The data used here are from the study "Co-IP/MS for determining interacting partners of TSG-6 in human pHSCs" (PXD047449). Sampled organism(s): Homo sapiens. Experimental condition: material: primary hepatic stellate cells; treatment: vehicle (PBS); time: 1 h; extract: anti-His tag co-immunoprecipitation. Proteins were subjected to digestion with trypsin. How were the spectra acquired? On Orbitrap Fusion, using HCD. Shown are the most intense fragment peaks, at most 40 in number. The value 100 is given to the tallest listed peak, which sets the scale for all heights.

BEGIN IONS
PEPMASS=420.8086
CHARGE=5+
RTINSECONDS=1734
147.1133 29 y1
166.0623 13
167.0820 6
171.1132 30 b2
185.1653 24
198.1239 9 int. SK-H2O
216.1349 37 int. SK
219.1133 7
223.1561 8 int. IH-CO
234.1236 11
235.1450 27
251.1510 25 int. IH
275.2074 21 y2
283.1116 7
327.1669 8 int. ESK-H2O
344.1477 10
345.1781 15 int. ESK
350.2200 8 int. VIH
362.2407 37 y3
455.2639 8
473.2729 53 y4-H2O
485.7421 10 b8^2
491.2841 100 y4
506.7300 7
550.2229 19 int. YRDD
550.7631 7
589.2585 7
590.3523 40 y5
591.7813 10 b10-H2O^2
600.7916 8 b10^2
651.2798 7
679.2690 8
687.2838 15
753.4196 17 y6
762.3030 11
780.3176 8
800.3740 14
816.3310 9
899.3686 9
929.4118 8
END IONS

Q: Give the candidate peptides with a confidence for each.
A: AVIHYRDDETM[+15.9949]YVESKK 99%